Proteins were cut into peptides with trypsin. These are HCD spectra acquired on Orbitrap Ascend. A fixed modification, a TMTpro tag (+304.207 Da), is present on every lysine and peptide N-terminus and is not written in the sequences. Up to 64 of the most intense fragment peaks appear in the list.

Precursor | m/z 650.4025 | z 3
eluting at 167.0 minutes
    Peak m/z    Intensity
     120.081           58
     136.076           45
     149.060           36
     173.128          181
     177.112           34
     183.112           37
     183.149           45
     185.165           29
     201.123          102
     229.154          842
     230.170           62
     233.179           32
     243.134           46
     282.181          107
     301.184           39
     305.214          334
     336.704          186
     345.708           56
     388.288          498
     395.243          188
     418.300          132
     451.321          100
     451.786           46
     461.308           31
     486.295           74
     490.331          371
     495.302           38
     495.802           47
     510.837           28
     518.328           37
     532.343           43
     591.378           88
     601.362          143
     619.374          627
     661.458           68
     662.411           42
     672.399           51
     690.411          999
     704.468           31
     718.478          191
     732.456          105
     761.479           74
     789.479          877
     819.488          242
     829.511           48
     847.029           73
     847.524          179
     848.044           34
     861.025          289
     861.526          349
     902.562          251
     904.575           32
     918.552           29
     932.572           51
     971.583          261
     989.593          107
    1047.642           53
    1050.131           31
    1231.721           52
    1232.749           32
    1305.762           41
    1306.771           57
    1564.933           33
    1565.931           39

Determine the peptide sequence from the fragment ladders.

Neutral precursor mass: 1948.186 Da, from m/z 650.4025 at charge 3+.

In the y series, reading runs from the C-terminus and begins at water plus a proton (19.018):
y2 229.154: +210.136 = maybe L/I + P; order not shown
y3 661.458: +432.304 = K(+304.21)
y4 718.478: +57.020 = G
y5 847.524: +129.046 = E
y7 1047.642: +200.118 = maybe L/I + S, or T + V; order not shown
Taking the last y ion from MH+ leaves 901.55 = a gap, not read here

b series, N-terminal end first, starting from the mass of a proton (1.007):
b1 418.300: +417.293 = L/I with the terminal +304.21
b ion 532.343: +114.043 = maybe N, or G + G
b ion 619.374: +87.031 = S
b ion 690.411: +71.037 = A
b ion 789.479: +99.068 = V
b ion 902.562: +113.083 = L/I
b ion 989.593: +87.031 = S
b ion 1231.721: +242.128 = maybe E + L/I; order not shown

Across the two ladders, b 989.593 to the complement of y 847.524: 113.08 = L/I

These steps get as far as L[114.043 Da]SAVLSLEGK[210.136 Da], leaving the gaps open. Each L may be isoleucine.

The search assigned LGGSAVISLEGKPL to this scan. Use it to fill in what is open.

- GG: calculated 114.043, observed 114.043
- PL: calculated 210.137, observed 210.136
Total: 1948.185 Da calculated, 1948.186 Da from the precursor.

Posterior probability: 0.99
Peak annotations: y2 at 229.154, y3 at 661.458, y4 at 718.478, y5 at 847.524, y7 at 1047.642, b1 at 418.300, b3 at 532.343, b4 at 619.374, b5 at 690.411, b6 at 789.479, b7 at 902.562, b8 at 989.593, b10 at 1231.721, b12^2 at 861.025, y5-18 at 829.511, b4-18 at 601.362, b5-18 at 672.399, b8-18 at 971.583, a4 at 591.378, a5 at 662.411, a6 at 761.479, internal IS-28 at 173.128, internal IS-18 at 183.112, internal IS at 201.123, internal LE at 243.134, internal GK at 490.331, internal LEGK at 732.456, tag ion at 305.214, b12^2+i at 861.526